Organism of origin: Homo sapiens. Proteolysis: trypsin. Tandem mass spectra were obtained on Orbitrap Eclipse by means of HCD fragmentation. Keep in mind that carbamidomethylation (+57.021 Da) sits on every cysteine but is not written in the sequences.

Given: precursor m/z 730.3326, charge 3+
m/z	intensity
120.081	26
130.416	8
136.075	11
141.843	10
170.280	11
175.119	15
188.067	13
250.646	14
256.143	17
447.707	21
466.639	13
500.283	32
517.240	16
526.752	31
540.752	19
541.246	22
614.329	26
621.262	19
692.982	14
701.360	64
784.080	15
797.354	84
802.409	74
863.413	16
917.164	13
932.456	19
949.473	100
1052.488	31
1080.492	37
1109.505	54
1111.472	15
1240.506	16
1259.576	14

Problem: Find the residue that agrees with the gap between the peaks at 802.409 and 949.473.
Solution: gap=147.064; residue=phenylalanine (F); residue mass=147.068

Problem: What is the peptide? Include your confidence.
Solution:
1. NPRGEEGGPWCFTSNPEVR: 0.99

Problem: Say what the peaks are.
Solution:
mz,ion
120.081,imm F
175.119,y1
250.646,y4^2
447.707,b9^2
500.283,y4
540.752,b10^2
614.329,y5
701.360,y6
797.354,b8
802.409,y7
932.456,y8-17
949.473,y8
1052.488,a10
1080.492,b10
1109.505,y9
1240.506,b11

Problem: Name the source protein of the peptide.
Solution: Hepatocyte growth factor (HGF, P14210), residues 179 to 197.